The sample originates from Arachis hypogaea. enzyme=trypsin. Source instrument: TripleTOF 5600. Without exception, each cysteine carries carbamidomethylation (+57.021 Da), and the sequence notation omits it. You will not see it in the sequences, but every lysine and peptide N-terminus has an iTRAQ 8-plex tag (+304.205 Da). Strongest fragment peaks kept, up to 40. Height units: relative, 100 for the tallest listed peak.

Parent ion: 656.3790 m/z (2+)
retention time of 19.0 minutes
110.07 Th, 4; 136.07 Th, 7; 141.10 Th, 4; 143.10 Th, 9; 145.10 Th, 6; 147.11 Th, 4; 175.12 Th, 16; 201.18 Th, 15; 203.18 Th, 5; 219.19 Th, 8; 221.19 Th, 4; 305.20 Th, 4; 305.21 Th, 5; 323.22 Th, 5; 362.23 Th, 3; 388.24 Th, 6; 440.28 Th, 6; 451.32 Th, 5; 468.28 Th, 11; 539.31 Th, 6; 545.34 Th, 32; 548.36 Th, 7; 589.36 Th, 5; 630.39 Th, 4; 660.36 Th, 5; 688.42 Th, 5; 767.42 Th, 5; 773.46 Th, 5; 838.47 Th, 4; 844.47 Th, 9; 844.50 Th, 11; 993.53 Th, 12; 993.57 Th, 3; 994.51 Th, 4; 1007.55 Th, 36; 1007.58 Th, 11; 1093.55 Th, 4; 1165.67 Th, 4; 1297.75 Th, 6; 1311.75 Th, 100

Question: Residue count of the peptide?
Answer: Residue count: 9.

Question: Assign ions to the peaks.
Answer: y1 (175.12), y5 (545.34), y6 (660.36), y7 (773.46), y8 (844.50), b1 (468.28), b2 (539.31), b4 (767.42), b5 (838.47), a1 (440.28), prec (1311.75), immonium Y (136.07)

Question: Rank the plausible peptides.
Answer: YAIDASIVR - 99%

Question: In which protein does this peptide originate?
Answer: Cullin-1 (Ahy_A04g020744, A0A445DIE9), residues 699 to 707 (not unique: other genes encoding it, 3).

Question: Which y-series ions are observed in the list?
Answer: y1, y5, y6, y7 and y8.

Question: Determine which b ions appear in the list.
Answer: b1, b2, b4 and b5.

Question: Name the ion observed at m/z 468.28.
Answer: The ion b1 accounts for m/z 468.28: the first residue (Y), charge 1+.